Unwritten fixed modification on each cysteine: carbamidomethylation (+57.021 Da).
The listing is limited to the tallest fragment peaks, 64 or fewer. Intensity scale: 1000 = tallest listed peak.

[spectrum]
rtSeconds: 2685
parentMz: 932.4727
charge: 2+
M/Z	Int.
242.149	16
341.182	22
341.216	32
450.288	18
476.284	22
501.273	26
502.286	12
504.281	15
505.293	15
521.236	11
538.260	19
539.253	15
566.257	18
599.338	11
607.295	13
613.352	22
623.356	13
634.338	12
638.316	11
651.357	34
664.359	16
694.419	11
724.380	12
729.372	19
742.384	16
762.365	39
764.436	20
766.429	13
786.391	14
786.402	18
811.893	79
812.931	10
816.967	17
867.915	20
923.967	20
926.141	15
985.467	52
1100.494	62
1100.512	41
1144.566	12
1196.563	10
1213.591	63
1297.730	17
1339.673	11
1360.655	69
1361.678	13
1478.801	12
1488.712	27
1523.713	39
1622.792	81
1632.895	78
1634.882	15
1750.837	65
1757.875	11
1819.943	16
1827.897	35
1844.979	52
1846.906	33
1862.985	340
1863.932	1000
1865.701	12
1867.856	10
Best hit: LQVYFIDNEEYFKR
Confidence: 99%
Competing matches: none
Modified residues: none
Precursor error: +5.7 ppm
Share of listed intensity explained: 64%
Cleavages seen: 10 of 13
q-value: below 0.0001
Protein: starch synthase (D1631_15570, A0A3M7LAJ4)
Residues: 89-102
Organism: Chryseobacterium nematophagum
Neutral mass: 1862.931 Da
Marked peaks: 242.149 = b2, 341.216 = b3, 450.288 = y3, 476.284 = a4, 504.281 = b4, 539.253 = internal-YFID, 607.295 = y9++, 613.352 = y4, 623.356 = a5, 651.357 = b5, 724.380 = y5-H2O, 742.384 = y5, 762.365 = y11++, 764.436 = b6, 811.893 = y12++, 923.967 = prec-NH3++, 985.467 = y7, 1100.494 = y8, 1196.563 = y9-NH3, 1213.591 = y9, 1360.655 = y10, 1523.713 = y11, 1622.792 = y12, 1750.837 = y13, 1863.932 = prec

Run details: Organism(s): Chryseobacterium nematophagum. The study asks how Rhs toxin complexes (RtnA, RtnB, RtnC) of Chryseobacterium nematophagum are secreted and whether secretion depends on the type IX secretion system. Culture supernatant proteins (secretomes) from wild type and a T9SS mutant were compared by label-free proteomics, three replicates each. Proteolysis: trypsin. Acquired on timsTOF HT.